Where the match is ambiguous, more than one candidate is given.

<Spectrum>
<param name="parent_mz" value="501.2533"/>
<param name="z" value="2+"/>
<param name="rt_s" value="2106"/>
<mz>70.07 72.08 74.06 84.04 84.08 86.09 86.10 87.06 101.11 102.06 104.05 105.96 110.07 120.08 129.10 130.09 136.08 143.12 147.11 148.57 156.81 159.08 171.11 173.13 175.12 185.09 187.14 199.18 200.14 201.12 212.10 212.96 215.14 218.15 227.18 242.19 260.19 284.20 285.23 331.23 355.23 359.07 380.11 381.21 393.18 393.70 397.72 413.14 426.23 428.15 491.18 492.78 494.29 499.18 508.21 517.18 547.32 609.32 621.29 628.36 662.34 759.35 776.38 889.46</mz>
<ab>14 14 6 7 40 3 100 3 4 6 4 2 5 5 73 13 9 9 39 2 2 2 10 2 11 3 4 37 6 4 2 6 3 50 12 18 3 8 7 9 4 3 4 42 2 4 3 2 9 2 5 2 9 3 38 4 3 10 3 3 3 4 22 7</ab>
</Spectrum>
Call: KLC[Trioxidation]DLYAK
ID confidence: 90%
Competing matches: n/a
Calculated monoisotopic mass: 1000.4899 Da; Precursor error: +2.1 ppm; Matched intensity: 63%; Bond coverage: 6 of 7; Protein: Amine oxidase [flavin-containing] B (MAOB, P56560); Location: 363-370; Precursor neutral mass: 1000.492 Da; Stretches of unproven order: K1-L2
Labelled peaks:
mz,ion
84.08,imm. K-NH3
86.10,imm. L/I
101.11,a1
129.10,y1-H2O
130.09,y1-NH3
136.08,imm. Y
147.11,y1
200.14,y2-H2O
201.12,y2-NH3
218.15,y2
242.19,b2
380.11,LC[Trioxidation]D internal
381.21,y3
393.18,b3
491.18,b4-NH3
494.29,y4
508.21,b4
609.32,y5
621.29,b5

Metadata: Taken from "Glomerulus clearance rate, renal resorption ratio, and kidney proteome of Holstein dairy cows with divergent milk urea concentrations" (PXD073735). This one is from Bos taurus. Recorded for this sample: strain: German Holstein; material: kidney cortex and medulla; medium: total mixed ration, 15% crude protein. Peptides were produced with trypsin as the protease. For these measurements the instrument was Q Exactive HF.